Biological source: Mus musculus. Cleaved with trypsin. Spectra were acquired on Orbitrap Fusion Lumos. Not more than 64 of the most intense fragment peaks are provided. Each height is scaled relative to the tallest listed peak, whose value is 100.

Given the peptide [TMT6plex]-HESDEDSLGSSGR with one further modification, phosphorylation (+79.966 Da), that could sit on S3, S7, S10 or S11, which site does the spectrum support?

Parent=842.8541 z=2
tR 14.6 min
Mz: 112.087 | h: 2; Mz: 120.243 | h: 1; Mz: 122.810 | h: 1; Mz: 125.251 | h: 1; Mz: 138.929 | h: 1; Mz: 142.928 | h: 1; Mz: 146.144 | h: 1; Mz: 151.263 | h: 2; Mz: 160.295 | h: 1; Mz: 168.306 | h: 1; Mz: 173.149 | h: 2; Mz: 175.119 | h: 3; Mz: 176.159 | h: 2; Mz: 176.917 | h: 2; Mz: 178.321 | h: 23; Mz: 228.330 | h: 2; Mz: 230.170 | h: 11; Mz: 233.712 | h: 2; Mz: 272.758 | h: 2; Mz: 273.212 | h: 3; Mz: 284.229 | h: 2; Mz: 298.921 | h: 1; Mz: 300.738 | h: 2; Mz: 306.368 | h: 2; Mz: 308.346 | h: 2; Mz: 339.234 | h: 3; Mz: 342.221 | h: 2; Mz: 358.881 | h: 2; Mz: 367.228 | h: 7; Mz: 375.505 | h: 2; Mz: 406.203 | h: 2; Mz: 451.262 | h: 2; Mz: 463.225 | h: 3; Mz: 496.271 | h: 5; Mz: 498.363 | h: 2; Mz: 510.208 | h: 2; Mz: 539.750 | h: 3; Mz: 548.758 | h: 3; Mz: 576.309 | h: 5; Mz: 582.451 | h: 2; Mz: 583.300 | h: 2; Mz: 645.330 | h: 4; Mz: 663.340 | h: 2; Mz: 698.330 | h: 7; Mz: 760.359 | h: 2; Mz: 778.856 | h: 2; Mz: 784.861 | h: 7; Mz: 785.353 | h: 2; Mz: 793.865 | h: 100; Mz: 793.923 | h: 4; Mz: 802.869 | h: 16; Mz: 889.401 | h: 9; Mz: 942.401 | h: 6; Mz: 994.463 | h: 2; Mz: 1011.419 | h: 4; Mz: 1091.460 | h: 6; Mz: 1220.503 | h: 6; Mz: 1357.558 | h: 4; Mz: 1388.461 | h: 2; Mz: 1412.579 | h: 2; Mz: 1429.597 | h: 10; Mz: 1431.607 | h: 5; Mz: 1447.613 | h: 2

The signal assigned to y4 at 406.203, y5 at 463.225 and y6 at 576.309 is compatible with S7 and not with S10. b3 at 583.300, b4 at 698.330 and b6 at 942.401 can be explained by S7 but not by S3. Compatible with y4 at 406.203, y5 at 463.225 and y6 at 576.309: S7. Not compatible: S11. The location is S7: [TMT6plex]-HESDEDS[Phospho]LGSSGR.

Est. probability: 0.99
Assigned peaks: 112.09 is imm R-NH3, 175.12 is y1, 230.17 is cleaved tag, 339.23 is a1, 367.23 is b1, 406.20 is y4, 463.23 is y5, 496.27 is b2, 576.31 is y6, 583.30 is b3, 645.33 is y7-H3PO4, 698.33 is b4, 760.36 is y8-H3PO4, 793.87 is parent-H3PO4++, 889.40 is y9-H3PO4, 942.40 is b6, 1011.42 is b7-H3PO4, 1091.46 is y11-H3PO4, 1220.50 is y12-H3PO4